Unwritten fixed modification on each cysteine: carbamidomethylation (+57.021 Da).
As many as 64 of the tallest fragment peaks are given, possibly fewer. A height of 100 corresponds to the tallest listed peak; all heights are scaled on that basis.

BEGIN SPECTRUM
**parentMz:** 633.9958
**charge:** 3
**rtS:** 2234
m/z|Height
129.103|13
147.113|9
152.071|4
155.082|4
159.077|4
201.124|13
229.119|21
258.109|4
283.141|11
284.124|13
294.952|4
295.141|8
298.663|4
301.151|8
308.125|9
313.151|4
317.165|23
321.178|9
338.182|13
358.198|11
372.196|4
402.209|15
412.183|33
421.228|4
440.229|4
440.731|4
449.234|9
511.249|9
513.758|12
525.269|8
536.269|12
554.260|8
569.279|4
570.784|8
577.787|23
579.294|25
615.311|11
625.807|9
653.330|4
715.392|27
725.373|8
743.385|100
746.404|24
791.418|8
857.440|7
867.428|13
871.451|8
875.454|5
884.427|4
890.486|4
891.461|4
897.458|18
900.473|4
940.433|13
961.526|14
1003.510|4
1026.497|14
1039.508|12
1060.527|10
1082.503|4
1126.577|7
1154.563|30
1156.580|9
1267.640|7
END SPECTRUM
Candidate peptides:
1. TGSRPPFPGQ(+0.98)QIPSQSSK, probability 90%
2. TGSRPPFPGQQ(+0.98)IPSQSSK, probability 5%
These differ only in where the modification sits.
Mods: deamidation on Q10
Chemical formula: C82H130N24O28
Taxon: Homo sapiens
Neutral mass: 1898.966 Da
Order taken from the database: T1-G2, S3-R4
Peak assignments (best match): 129.103 -> y1-H2O, 147.113 -> y1, 155.082 -> internal-PG, 159.077 -> b2, 258.109 -> internal-Q(+0.98)Q, 284.124 -> internal-PGQ(+0.98), 295.141 -> internal-PSQ-H2O, 298.663 -> b6(2+), 313.151 -> internal-PSQ, 317.165 -> y6(2+), 321.178 -> y3, 372.196 -> b7(2+), 402.209 -> b4, 412.183 -> internal-PGQ(+0.98)Q, 440.229 -> b9-H2O(2+), 440.731 -> b9-H2O(2+)+i, 449.234 -> y4, 513.758 -> b10(2+), 525.269 -> internal-PGQ(+0.98)QI, 536.269 -> y5, 569.279 -> b11-NH3(2+), 570.784 -> y11-NH3(2+), 577.787 -> b11(2+), 579.294 -> y11(2+), 615.311 -> y6-H2O, 625.807 -> b12-NH3(2+), 715.392 -> a7, 725.373 -> b7-H2O, 743.385 -> b7, 746.404 -> y7, 857.440 -> y8-NH3, 871.451 -> y16(2+), 897.458 -> b9, 1003.510 -> y9, 1026.497 -> b10, 1060.527 -> y10, 1154.563 -> b11, 1267.640 -> b12

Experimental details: The sample is from Homo sapiens. For these spectra the fragmentation method was HCD.